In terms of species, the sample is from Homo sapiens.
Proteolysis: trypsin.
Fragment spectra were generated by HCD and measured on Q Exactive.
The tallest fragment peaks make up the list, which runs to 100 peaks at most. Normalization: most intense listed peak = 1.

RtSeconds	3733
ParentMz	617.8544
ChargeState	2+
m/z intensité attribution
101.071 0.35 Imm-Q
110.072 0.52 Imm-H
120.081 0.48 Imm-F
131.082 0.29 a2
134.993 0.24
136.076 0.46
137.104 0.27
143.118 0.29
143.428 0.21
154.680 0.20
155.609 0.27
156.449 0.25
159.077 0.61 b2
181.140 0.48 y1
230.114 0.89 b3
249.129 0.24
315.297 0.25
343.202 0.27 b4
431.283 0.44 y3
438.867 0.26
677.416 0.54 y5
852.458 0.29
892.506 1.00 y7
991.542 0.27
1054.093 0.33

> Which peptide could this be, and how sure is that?
SAALSQFVIHR(+6)
Reliability: 99%

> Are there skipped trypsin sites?
Zero.

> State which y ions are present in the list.
y1, y3, y5 and y7.

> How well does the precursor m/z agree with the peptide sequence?
By calculation the m/z is 617.8535, which means an error of +1.4 ppm.